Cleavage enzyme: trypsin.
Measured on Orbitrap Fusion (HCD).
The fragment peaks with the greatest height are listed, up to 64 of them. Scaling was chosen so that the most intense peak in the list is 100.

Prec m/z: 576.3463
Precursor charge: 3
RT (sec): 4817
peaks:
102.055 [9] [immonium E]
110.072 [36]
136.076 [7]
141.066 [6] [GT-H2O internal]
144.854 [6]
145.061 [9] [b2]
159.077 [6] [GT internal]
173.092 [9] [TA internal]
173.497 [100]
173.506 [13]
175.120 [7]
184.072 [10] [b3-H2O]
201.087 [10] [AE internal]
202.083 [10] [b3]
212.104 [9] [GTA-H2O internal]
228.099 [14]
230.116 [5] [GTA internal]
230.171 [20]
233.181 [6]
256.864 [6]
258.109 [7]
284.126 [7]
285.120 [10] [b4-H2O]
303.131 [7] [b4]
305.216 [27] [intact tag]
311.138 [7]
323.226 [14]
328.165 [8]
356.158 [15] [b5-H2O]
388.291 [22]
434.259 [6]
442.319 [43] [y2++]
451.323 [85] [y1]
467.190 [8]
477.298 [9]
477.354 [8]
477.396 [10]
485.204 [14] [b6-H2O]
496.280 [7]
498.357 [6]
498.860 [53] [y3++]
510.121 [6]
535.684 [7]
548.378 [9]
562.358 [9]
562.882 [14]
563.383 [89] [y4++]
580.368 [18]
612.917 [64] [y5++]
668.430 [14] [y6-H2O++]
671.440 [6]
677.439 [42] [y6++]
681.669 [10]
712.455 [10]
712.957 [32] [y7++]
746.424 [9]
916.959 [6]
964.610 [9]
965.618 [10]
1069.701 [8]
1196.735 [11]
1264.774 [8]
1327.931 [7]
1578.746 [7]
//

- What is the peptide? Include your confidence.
  GSGTAEVELK(+304.21)K(+304.21), probability 99%

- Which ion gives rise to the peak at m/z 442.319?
  The peak at m/z 442.319 comes from y2++, that is, the last 2 residues (KK), charge 2+.

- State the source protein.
  Pyruvate kinase PKM (Pkm, P52480), residues 126 to 136.

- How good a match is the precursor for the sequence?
  Expected m/z 576.3447; deviation +2.8 ppm.